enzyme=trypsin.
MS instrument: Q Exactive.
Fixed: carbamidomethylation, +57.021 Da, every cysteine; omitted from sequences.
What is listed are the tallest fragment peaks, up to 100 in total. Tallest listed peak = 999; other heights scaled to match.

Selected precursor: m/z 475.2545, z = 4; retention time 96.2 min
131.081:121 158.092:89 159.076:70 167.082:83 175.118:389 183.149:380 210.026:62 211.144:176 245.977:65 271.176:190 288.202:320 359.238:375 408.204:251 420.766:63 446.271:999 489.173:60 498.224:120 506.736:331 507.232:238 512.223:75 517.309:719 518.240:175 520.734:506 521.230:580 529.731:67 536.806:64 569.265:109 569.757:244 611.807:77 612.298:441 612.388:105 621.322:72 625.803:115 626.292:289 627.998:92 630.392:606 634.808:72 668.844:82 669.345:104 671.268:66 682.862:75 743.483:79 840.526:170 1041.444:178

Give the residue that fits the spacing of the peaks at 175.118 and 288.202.
gap=113.084; residue=leucine or isoleucine (L/I); residue mass=113.084

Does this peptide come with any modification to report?
The answer is no.

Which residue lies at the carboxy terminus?
Arginine, R.

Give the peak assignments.
175.118: y1, 288.202: y2, 359.238: y3, 446.271: y4, 517.309: y5, 630.392: y6, 743.483: y7, 840.526: y8, 420.766: y8++, 634.808: b10++, 158.092: y1-NH3, 271.176: y2-NH3, 518.240: b4-NH3, 1041.444: b8-NH3, 520.734: b8-H2O++, 521.230: b8-NH3++, 569.265: b9-H2O++, 569.757: b9-NH3++, 625.803: b10-H2O++, 626.292: b10-NH3++, 131.081: int. AS-CO, 159.076: int. AS, 183.149: int. PL-CO, 211.144: int. PL

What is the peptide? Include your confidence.
QMKFEQEHPLLASALR - 0.99

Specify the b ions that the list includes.
b10.